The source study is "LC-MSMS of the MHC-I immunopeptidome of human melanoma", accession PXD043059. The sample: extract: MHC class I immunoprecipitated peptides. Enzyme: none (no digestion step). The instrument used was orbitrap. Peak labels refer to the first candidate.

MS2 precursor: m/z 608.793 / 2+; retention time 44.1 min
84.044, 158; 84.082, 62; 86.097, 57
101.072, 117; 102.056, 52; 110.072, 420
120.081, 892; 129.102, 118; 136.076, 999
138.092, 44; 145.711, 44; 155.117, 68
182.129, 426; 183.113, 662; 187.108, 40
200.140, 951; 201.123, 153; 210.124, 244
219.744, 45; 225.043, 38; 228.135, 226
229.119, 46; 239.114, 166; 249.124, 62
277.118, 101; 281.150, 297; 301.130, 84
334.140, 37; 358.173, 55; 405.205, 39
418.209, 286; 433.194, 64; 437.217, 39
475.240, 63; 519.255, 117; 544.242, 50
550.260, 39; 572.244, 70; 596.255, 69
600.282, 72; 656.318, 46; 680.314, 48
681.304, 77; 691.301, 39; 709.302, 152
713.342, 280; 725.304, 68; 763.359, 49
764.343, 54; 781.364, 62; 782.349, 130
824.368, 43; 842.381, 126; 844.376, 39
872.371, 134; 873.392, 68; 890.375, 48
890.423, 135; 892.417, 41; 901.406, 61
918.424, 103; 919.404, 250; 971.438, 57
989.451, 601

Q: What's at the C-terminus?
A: Valine, symbol V.

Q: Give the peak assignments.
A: 281.150 (y2+ +YV) | 418.209 (y3+ +H) | 519.255 (y4+ +T) | 656.318 (y5+ +H) | 713.342 (y6+ +G) | 842.381 (y7+ +E) | 989.451 (y8+ +F) | 228.135 (b2+ +QV) | 550.260 (b9++) | 824.368 (y7-H2O+) | 971.438 (y8-H2O+) | 210.124 (b2-H2O+) | 358.173 (b3-NH3+) | 544.242 (b5-NH3+) | 680.314 (b6-H2O+) | 681.304 (b6-NH3+) | 781.364 (b7-H2O+) | 782.349 (b7-NH3+) | 918.424 (b8-H2O+) | 919.404 (b8-NH3+) | 101.072 (a1+) | 200.140 (a2+) | 600.282 (precursor-NH3++) | 239.114 (int(HT)) | 249.124 (int(FE-CO)) | 277.118 (int(FE)) | 301.130 (int(HY)) | 334.140 (int(FEG)) | 433.194 (int(GHTH)) | 84.044 (imm E-H2O) | 102.056 (imm E) | 110.072 (imm H) | 120.081 (imm F) | 136.076 (imm Y)

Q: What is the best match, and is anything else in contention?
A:
#1 QVFEGHTHYV - 99%

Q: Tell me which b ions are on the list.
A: b2 and b9.